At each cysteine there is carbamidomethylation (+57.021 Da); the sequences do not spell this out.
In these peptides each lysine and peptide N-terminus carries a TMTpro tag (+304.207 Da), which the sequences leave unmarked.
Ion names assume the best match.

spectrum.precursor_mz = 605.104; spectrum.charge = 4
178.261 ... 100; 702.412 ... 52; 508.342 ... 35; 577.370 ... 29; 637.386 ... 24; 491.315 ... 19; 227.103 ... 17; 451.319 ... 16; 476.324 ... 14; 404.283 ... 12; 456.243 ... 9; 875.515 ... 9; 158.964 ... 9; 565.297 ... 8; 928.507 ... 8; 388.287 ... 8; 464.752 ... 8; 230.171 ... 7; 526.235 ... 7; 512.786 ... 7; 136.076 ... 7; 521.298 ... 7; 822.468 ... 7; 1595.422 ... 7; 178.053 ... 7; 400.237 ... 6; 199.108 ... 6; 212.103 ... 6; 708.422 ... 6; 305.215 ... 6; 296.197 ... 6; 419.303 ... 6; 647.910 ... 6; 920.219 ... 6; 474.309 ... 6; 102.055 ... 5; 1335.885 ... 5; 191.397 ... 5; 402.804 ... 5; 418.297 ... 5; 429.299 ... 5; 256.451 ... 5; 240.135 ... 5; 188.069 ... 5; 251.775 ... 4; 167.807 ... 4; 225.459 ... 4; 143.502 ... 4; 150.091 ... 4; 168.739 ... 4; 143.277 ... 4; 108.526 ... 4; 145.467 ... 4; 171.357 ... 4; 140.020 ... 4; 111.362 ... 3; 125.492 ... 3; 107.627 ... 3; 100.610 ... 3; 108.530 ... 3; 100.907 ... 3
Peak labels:
m/z 451.319: y1+
m/z 508.342: y2+
m/z 637.386: y3+
m/z 708.422: y4+
m/z 822.468: y5+
m/z 404.283: b1+
m/z 491.315: b2+
m/z 702.412: b4+
m/z 928.507: b6+
m/z 102.055: imm E
m/z 305.215: cleaved tag
Rank 1: VSPNPELLSLLQNAEGK (prob. 99%)
Mods: only the fixed ones; Molecular formula: C95[13C]14H183N23[15N]4O33; Calculated mass: 2416.3823 Da; Matched intensity: 32%; Bonds covered: 9 of 16; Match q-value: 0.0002; Organism: Mus musculus; Observed mass: 2416.387 Da

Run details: Derived from Mus musculus. Experimental condition: material: heart. Proteins were subjected to digestion with trypsin. The spectra come from Orbitrap Fusion Lumos, and fragmentation was by HCD.